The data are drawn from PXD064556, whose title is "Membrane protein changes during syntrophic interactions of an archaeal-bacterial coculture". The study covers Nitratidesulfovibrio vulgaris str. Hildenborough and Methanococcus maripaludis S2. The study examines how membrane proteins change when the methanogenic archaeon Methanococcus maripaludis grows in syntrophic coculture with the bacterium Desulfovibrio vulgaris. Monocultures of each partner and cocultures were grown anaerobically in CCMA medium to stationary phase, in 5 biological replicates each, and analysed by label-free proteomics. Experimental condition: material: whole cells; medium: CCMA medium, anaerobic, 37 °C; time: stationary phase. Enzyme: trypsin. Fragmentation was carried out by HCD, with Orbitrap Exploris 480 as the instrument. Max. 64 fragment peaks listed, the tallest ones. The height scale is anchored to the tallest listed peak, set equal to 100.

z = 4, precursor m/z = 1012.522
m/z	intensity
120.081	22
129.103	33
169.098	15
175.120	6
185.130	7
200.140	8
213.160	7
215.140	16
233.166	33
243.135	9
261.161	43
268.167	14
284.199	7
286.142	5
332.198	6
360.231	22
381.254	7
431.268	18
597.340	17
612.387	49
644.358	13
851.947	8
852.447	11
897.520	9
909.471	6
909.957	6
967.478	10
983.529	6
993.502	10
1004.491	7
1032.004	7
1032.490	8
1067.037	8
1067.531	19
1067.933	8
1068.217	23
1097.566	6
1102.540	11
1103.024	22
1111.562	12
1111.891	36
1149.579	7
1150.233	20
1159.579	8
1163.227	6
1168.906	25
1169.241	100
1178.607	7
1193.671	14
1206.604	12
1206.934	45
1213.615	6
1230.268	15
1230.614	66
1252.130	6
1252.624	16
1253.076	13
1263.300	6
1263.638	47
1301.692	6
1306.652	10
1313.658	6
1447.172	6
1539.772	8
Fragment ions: 120.081 is F immonium | 175.120 is y1 | 233.166 is a2 | 261.161 is b2 | 268.167 is int(PVA) | 284.199 is int(LVA) | 286.142 is int(LGD) | 332.198 is int(AFL) | 360.231 is b3 | 381.254 is int(PVAI) | 431.268 is b4 | 612.387 is y6 | 644.358 is y12-H2O^2+ | 851.947 is y15^2+ | 852.447 is y15^2+ 13C | 897.520 is y9 | 1067.531 is y29^3+ | 1102.540 is y20^2+ | 1149.579 is y31^3+
Assignment: FLVALGDMPARLPMAFLAAEDDSFYRHDGIDPVAIGR [90%]
Modifications: none
Elemental formula: C183H280N48O52S2
Intensity explained: 30%
Cleavages seen: 10 of 36
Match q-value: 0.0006
Protein: Penicillin-binding protein 1A (DVU_0633, Q72EE5)
Position in protein: 68-104
Species: Nitratidesulfovibrio vulgaris
Observed mass: 4046.059 Da
Order taken from the database: F1-L2, L5-G6, D7-M8, P9-L17, A18-D22, S23-D28, G29-D31, P32-G36